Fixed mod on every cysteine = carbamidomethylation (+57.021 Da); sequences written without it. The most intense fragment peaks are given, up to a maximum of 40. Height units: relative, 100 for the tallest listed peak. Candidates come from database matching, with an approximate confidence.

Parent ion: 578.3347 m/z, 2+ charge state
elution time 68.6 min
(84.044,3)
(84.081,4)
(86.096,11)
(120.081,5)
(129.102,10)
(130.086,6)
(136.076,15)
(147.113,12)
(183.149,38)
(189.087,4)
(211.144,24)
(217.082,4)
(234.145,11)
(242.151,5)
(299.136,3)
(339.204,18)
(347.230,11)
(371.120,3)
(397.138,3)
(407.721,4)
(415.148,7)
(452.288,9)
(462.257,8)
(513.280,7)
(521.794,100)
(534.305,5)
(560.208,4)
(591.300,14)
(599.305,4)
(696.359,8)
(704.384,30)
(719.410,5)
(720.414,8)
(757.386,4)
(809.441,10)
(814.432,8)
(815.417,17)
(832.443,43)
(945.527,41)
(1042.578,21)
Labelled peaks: y9²⁺ = 521.794 | y7 = 832.443 | y8 = 945.527 | a2 = 183.149 | y6 = 704.384 | b2 = 211.144 | y9 = 1042.578 | int PLQ = 339.204 | y7-NH3 = 815.417 | y5 = 591.300 | y1 = 147.113 | y3 = 347.230 | y2 = 234.145 | imm. L/I = 86.096 | y1-H2O = 129.102 | b7 = 809.441 | b4 = 452.288 | y7-H2O = 814.432 | int PLQIED = 696.359 | y4 = 462.257 | y9-NH3²⁺ = 513.280 | y1-NH3 = 130.086 | int LQ = 242.151 | imm. K-NH3 = 84.081 | y7-H2O²⁺ = 407.721 | imm. E-H2O = 84.044
Peptide: IPLQIEDLSK
Estimated probability: 99%
Modifications: none | Molecular formula: C52H90N12O17 | Matched intensity: 87% | Bond coverage: 9 of 9 | Measured neutral mass: 1154.655 Da | Order taken from the database: none

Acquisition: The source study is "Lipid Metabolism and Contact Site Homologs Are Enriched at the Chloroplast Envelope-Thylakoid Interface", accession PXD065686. The biological source of the sample is Lathyrus oleraceus. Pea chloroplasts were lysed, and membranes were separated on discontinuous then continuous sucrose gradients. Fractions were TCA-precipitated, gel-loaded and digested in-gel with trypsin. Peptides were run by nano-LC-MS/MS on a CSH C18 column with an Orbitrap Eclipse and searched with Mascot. The sample: material: chloroplast membrane fraction; extract: sucrose gradient membrane fraction, in-gel tryptic digest. Protease for the digest: trypsin. For these measurements the instrument was Orbitrap Eclipse.